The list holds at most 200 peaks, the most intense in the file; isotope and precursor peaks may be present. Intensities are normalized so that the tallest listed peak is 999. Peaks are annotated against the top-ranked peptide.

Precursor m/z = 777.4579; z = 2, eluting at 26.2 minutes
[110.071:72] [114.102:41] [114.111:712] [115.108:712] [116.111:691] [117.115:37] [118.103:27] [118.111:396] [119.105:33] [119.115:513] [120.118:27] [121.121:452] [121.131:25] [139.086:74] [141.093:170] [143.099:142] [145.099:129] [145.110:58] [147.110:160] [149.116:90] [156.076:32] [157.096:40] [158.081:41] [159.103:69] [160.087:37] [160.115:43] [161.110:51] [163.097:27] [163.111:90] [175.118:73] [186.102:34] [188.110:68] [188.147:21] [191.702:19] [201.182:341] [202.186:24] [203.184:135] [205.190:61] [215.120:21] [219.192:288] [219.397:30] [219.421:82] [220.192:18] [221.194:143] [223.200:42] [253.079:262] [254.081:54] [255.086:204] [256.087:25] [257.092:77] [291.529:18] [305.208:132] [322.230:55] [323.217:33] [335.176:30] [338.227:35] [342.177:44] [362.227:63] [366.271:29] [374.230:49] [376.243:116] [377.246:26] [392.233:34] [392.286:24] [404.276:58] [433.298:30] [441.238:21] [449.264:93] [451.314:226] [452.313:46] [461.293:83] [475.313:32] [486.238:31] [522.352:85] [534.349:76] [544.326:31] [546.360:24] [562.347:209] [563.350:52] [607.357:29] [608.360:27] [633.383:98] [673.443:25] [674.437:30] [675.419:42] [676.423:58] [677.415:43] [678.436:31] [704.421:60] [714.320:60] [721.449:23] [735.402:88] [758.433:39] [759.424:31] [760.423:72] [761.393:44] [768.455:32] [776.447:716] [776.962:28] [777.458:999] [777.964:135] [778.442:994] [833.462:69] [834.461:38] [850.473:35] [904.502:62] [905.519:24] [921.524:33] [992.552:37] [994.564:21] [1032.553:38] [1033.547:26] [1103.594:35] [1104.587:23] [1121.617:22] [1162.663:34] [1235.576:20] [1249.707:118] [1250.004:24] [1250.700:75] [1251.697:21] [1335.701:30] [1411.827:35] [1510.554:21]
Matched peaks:
451.314	y1 +K[+304.2054]
522.352	y2 +A
721.449	y4 +AQ
921.524	y6 +AE
992.552	y7 +A
1162.663	y9 +GI
449.264	b2 +[+304.2054]-SG
562.347	b3 +I
633.383	b4 +A
704.421	b5 +A
833.462	b6 +E
904.502	b7 +A
1032.553	b8 +Q
1103.594	b9 +A
544.326	y8-18(2+)
534.349	a3
676.423	a5
768.455	precursor-18(2+)
777.458	precursor(2+)
305.208	tag ion
114.102	reporter
114.111	reporter
115.108	reporter
116.111	reporter
117.115	reporter
118.103	reporter
118.111	reporter
119.105	reporter
119.115	reporter
120.118	reporter
121.121	reporter
452.313	y1+i
563.350	b3+i
777.964	precursor(2+)+i
834.461	b6+i
Proposed peptide: [+304.2054]-SGIAAEAQAK[+304.2054]
Est. probability: 99%
Modified residues: an iTRAQ 8-plex tag on the N-terminus and an iTRAQ 8-plex tag on K10
Molecular formula: C53[13C]14H116N18[15N]2O21
Monoisotopic mass: 1552.9034 Da
Precursor error: -1.4 ppm
Matched intensity: 48%
Protein match: Transgelin (C7M84_013682, A0A423U9T8)
Taxon: Penaeus vannamei
Order not fixed by the main ion series: none

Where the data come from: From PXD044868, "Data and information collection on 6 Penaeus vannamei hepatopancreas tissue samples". Sample from Penaeus vannamei. Sample conditions: material: hepatopancreas; treatment: white spot syndrome virus infection; time: 12 h post infection. Proteolysis was carried out with trypsin. Spectra were acquired on Q Exactive HF.